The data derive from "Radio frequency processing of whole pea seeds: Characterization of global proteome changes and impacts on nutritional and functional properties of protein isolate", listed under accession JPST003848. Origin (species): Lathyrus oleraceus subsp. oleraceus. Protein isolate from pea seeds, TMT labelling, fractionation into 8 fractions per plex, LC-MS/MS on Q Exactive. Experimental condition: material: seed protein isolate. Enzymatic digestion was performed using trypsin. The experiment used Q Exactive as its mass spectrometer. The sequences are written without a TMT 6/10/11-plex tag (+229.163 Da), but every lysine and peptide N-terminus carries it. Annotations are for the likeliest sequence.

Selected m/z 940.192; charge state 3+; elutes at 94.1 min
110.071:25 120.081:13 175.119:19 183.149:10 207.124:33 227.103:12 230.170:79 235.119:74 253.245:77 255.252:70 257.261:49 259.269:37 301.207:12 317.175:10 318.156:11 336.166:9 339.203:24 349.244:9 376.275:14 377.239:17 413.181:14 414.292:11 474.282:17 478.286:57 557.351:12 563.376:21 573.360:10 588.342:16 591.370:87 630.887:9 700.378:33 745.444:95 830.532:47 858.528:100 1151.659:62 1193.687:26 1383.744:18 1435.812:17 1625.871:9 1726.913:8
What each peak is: 175.119 = y1 | 474.282 = y3 | 700.378 = y5 | 1151.659 = y9 | 1383.744 = y11 | 1625.871 = y13 | 1726.913 = y14 | 377.239 = b1 | 478.286 = b2 | 591.370 = b3 | 745.444 = b5 | 858.528 = b6 | 1193.687 = b9 | 1435.812 = b11 | 573.360 = b3-18 | 588.342 = b9-18^2+ | 349.244 = a1 | 563.376 = a3 | 830.532 = a6 | 207.124 = internal-PH-28 | 227.103 = internal-PE | 235.119 = internal-PH | 318.156 = internal-PHT-18 | 336.166 = internal-PHT | 339.203 = internal-PLQ | 413.181 = internal-PEW | 110.071 = imm H | 120.081 = imm F | 230.170 = intact tag
Peptide: FTIPGLPHTIEMTPLQIPEWLR (99%)
PTMs: only the fixed ones | Molecular formula: C130[13C]4H209N30[15N]O33S | Calculated mass: 2817.5454 Da | Bond coverage: 12 of 21